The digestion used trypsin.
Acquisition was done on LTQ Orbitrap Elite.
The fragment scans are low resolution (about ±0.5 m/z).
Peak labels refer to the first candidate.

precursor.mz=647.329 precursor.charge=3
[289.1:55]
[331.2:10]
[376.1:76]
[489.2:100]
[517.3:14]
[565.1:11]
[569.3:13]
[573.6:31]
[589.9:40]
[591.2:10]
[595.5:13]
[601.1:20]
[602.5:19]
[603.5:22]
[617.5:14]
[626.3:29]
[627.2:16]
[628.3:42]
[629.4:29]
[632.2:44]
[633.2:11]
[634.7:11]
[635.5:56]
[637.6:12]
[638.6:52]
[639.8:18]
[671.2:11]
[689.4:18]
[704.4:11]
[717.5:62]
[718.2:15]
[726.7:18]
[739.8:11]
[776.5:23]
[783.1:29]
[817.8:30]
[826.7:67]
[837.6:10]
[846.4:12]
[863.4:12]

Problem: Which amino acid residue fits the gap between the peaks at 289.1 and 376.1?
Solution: A difference of 87.0 is observed; it matches serine (S), residue mass 87.0.

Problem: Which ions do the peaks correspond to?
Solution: 289.1 -> y3+ +GGR, 376.1 -> y4+ +S, 489.2 -> y5+ +I, 602.5 -> y6+ +I, 689.4 -> y7+ +S, 776.5 -> y8+ +S, 863.4 -> b8+, 626.3 -> b12++, 783.1 -> b15++ +SII, 826.7 -> b16++ +S, 517.3 -> b10-H2O++, 617.5 -> b12-H2O++, 717.5 -> b14-H2O++

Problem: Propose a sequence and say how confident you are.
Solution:
  EAFDTDALTSLSSIISGGR: 90%

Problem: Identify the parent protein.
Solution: SAM-dependent MTase RsmB/NOP-type domain-containing protein (Tb11.01.8230, Q381D3), residues 606 to 624.